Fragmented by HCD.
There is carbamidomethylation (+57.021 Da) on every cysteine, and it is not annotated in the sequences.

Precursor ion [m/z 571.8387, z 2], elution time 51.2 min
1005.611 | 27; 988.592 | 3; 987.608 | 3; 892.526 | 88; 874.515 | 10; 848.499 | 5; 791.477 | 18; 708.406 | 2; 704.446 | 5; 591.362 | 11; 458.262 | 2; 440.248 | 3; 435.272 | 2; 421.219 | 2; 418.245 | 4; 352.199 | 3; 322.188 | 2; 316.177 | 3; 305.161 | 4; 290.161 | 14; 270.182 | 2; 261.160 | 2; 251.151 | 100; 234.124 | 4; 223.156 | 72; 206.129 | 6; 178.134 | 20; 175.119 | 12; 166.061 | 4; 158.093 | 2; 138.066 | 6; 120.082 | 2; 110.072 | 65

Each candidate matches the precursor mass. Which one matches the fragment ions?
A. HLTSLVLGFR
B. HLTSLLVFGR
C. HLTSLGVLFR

The peptide is HLTSLGVLFR (C). Matched b and y fragment ions: 9 for A, 8 for B and 11 for C.

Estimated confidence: firm, 99%
Matched peaks: 110.07 immonium H; 120.08 immonium F; 158.09 y1-17; 175.12 y1; 223.16 a2; 251.15 b2; 261.16 internal-LF; 270.18 internal-LGV; 305.16 y2-17; 322.19 y2; 352.20 b3; 418.25 y3-17; 421.22 b4-18; 435.27 y3; 591.36 y5; 704.45 y6; 708.41 b7; 791.48 y7; 874.52 y8-18; 892.53 y8; 987.61 y9-18; 988.59 y9-17; 1005.61 y9